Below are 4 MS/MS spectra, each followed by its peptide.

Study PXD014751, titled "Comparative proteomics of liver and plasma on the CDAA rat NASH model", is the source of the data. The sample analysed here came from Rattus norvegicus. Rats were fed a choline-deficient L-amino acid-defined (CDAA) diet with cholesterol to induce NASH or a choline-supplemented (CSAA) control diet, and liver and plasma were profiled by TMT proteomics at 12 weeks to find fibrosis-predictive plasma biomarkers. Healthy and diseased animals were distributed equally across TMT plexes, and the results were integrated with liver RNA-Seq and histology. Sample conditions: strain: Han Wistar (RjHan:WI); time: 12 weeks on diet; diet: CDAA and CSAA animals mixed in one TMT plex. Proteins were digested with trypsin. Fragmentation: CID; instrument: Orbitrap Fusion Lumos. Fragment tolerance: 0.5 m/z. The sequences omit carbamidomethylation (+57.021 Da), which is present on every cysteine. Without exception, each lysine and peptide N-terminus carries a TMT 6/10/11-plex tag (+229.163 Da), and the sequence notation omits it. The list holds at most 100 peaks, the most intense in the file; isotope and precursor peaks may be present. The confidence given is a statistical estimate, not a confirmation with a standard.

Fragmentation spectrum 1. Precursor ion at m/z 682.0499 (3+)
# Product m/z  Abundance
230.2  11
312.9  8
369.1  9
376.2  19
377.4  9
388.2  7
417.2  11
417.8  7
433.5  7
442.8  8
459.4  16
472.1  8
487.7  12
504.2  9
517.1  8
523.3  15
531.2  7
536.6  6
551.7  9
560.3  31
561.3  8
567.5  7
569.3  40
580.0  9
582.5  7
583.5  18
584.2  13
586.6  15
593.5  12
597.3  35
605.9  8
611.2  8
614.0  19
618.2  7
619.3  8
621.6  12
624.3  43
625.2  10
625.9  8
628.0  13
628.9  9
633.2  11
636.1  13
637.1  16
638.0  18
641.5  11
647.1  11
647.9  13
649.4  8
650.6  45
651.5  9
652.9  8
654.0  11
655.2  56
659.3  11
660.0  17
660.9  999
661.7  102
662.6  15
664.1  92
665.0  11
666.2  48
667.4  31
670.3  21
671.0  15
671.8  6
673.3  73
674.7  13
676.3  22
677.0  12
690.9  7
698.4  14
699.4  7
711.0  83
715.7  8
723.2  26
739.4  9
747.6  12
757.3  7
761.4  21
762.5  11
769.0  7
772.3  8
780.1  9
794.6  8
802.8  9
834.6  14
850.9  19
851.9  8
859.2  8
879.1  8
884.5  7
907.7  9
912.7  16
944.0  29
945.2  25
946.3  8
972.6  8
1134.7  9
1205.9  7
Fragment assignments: 624.3 (y3 +TM[Oxidation]K), 723.2 (y4 +V), 597.3 (b8++), 660.9 (b9++ +Q), 711.0 (b10++ +V), 761.4 (b11++ +T), 676.3 (precursor-H2O+++), 625.2 (y3 iso1)
Candidate sequences:
1. RLQAFQGYQVTM[Oxidation]K [90%]
Precursor error: -3.1 ppm; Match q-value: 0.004; Protein match: Ornithine transcarbamylase, mitochondrial (Otc, P00481)

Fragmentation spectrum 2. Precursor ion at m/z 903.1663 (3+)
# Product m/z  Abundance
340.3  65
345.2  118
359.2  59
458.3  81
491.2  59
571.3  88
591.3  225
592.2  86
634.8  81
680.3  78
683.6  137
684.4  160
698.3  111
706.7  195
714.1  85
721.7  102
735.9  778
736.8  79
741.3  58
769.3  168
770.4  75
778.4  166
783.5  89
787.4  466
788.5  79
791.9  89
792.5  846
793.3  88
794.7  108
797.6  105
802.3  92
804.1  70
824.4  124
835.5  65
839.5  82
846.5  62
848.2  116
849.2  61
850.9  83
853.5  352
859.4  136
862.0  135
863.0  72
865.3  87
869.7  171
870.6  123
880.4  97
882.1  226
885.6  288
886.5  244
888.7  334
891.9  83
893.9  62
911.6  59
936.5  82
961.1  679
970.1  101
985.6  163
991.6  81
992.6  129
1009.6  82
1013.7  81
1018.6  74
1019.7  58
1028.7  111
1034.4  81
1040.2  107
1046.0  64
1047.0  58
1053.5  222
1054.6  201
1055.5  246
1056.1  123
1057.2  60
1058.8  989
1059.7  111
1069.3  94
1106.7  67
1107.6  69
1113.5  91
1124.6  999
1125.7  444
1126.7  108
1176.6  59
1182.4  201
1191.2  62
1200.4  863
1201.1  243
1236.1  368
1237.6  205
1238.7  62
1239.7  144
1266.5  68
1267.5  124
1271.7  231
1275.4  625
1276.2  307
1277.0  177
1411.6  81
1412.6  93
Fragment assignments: 769.3 (y6), 1124.6 (y9 +PEE), 1237.6 (y10 +L), 862.0 (y12++ +QK), 911.6 (y13++ +V), 961.1 (y14++ +V), 1018.6 (y15++ +D), 1069.3 (y16++ +T), 1182.4 (y18++ +IL), 345.2 (b1 +D), 458.3 (b2 +I), 571.3 (b3 +L), 787.4 (b5 +TD), 985.6 (b7 +VV), 1113.5 (b8 +Q), 735.9 (b9++ +K), 792.5 (b10++ +L), 970.1 (b13++ +PEE), 1267.5 (b18++), 880.4 (y7-H2O), 1107.6 (y9-NH3), 1176.6 (b17-H2O++), 770.4 (y6 iso1), 788.5 (b5 iso1), 1238.7 (y10 iso1)
Candidate sequences:
1. DILTDVVQKLPEETTQTYR [99%]
Precursor error: -2.8 ppm; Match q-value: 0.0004; Protein match: Aldehyde oxidase 1 (Aox1, Q9Z0U5)

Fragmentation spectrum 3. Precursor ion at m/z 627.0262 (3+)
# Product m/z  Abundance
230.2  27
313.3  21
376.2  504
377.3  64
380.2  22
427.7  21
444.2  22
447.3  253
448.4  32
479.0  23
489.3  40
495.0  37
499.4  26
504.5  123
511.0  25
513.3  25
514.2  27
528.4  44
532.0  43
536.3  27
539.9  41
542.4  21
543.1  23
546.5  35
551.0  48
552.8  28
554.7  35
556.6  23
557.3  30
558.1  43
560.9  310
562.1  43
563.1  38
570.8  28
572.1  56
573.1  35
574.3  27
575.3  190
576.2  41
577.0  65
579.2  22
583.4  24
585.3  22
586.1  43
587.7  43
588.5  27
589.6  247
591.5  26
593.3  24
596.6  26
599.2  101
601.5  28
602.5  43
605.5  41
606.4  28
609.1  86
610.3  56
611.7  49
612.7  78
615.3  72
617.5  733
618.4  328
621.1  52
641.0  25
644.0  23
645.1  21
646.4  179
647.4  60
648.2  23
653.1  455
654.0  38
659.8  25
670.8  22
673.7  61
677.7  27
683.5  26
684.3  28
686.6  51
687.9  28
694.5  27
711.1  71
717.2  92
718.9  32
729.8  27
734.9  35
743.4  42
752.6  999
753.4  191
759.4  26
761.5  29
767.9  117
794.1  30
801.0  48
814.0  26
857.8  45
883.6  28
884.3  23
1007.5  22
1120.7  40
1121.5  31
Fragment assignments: 376.2 (y1 +K), 447.3 (y2 +A), 575.3 (y3 +Q), 646.4 (y4 +A), 759.4 (y5 +L), 1007.5 (b7), 504.5 (b7++), 1120.7 (b8 +L), 560.9 (b8++), 617.5 (b9++ +L), 653.1 (b10++ +A), 717.2 (b11++ +Q), 752.6 (b12++ +A), 377.3 (y1 iso1), 448.4 (y2 iso1), 576.2 (y3 iso1), 647.4 (y4 iso1), 1121.5 (b8 iso1)
Candidate sequences:
1. GSYNLQDLLAQAK [99%]
Precursor error: -2.6 ppm; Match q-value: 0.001; Protein match: Angiotensinogen (Agt, P01015)

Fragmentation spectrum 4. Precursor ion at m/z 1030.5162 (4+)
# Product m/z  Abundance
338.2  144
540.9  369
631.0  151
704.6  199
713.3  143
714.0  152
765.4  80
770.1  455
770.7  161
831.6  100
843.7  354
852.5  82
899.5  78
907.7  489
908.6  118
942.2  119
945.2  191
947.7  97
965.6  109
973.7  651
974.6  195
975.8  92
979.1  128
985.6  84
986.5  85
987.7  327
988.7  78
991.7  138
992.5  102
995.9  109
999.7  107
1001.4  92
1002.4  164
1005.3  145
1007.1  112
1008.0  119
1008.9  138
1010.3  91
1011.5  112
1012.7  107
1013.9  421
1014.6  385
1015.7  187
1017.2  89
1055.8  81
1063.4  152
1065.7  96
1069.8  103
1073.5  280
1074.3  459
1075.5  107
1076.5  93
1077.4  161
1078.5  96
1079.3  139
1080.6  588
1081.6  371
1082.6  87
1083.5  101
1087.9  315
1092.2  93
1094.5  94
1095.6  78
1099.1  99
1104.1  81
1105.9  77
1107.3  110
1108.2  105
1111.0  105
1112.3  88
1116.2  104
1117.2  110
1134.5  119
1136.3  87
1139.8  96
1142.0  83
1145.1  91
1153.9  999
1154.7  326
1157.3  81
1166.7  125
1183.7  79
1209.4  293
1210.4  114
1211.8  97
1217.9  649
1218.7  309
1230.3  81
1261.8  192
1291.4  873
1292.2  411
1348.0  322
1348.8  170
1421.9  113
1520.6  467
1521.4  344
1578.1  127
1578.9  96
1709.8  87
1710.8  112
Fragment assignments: 338.2 (y2 +YR), 831.6 (y13++), 945.2 (y15++ +NI), 973.7 (y16++ +G), 1073.5 (y18++ +VT), 1153.9 (y19++ +C), 1217.9 (y20++ +Q), 1291.4 (y21++ +F), 1348.0 (y22++ +L), 1520.6 (y25++ +PTF), 1013.9 (y25+++), 1578.1 (y26++ +D), 765.4 (b5), 852.5 (b6 +S), 965.6 (b7 +L), 1080.6 (b8 +D), 540.9 (b8++), 713.3 (b11++ +PTF), 770.1 (b12++ +L), 843.7 (b13++ +F), 907.7 (b14++ +Q), 987.7 (b15++ +C), 1087.9 (b17++ +VT), 1116.2 (b18++ +G), 1107.3 (b18-H2O++), 1081.6 (b8 iso1)
Candidate sequences:
1. NHQGVSLDPTFLFQCVTGNIICSIVFGERFDYR [90%]
Precursor error: +0.3 ppm; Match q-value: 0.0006; Protein match: Cytochrome P450 2B3 (Cyp2b3, P13107)